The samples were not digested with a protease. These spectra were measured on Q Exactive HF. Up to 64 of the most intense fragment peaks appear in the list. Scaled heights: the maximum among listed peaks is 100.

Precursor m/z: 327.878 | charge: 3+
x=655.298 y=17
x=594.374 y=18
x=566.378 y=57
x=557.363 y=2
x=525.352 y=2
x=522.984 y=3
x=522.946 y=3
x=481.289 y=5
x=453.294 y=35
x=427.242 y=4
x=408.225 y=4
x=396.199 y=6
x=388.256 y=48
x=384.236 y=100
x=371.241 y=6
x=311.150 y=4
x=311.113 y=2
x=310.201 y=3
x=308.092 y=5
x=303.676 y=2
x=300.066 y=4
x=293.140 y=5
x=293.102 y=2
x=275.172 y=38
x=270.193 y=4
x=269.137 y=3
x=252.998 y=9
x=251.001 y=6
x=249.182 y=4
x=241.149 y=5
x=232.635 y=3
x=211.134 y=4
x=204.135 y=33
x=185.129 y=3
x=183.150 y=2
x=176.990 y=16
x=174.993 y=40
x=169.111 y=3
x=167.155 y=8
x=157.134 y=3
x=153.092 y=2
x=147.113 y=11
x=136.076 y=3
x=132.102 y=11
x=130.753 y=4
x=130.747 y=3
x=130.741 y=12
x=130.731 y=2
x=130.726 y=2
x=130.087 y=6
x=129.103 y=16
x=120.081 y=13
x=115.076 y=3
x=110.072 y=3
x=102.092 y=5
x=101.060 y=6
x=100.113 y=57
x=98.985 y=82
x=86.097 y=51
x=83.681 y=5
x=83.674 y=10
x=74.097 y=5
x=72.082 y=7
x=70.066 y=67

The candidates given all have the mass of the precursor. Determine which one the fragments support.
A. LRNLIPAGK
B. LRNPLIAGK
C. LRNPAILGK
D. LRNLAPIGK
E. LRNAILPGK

Answer: B
Number of matched b and y ions: 5 for A, 9 for B, 6 for C, 4 for D and 4 for E.

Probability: 99%
Assignments: Imm-P (70.07); Imm-L/I (86.10); y1-H2O (129.10); y1-NH3 (130.09); y1 (147.11); IA-CO internal (157.13); IA internal (185.13); y2 (204.14); b4-NH3²⁺ (232.64); b4²⁺ (241.15); b2 (270.19); y3 (275.17); b3 (384.24); y4 (388.26); a4 (453.29); b4 (481.29); a5 (566.38); b5 (594.37)